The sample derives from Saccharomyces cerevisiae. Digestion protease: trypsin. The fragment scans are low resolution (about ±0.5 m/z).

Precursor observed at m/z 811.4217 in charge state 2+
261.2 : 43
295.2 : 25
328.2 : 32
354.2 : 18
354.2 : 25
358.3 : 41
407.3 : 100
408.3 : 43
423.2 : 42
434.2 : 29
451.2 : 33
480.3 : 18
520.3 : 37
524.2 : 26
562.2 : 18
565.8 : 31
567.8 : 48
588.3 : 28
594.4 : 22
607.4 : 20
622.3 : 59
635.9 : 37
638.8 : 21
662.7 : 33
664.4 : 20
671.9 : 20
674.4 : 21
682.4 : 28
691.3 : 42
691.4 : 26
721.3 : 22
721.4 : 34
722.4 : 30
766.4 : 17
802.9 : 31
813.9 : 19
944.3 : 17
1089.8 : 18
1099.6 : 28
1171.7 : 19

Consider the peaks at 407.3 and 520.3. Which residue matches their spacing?
They sit 113.0 apart, and that matches leucine or isoleucine (L/I) (residue mass 113.1).

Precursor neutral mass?
The calculation (m/z − 1.00728) × 2 returns 1620.829 Da.

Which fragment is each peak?
295.2 = b2; 407.3 = y3; 423.2 = a4 or y7²⁺; 434.2 = b4-NH3; 451.2 = b4; 480.3 = a5; 520.3 = y4; 594.4 = a6; 622.3 = b6; 635.9 = y12²⁺; 664.4 = y13²⁺; 721.4 = b7; 1171.7 = y11

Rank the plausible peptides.
1) M(+15.99)FGVGNVGPNLLPYK | 0.99